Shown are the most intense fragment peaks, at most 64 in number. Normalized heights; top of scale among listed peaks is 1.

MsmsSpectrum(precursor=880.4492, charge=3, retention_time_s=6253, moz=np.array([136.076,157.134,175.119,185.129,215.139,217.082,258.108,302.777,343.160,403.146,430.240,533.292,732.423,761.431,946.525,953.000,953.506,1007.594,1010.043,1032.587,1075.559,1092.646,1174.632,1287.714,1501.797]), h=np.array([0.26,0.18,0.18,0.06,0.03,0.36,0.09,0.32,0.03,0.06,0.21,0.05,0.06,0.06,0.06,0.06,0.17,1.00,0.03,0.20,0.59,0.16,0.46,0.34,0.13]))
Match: TDADAFLGAFQDVLVEN(+0.98)VTKGEAVK at M+1
Chance of being right: 0.90
Also possible: n/a
Modifications: deamidation on N17; Backbone bonds with an ion: 9 of 24; Stretches of unproven order: T1-D2, A3-D4, A5-L7, G8-Q11, D12-V13, N17-V18, T19-K25
Identified fragments:
217.082 b2+
258.108 internal ADA
343.160 internal QDV
403.146 b4+
732.423 y7+
946.525 y9+
953.000 y18++
953.506 y18++ isotope
1075.559 y10+
1174.632 y11+
1287.714 y12+
1501.797 y14+

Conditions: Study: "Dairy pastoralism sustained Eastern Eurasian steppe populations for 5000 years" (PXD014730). Sample details: organism: Homo sapiens (ancient); material: dental calculus; extract: demineralized, SP3 protein extraction. Peptides were produced with trypsin as the protease. Run on Q Exactive.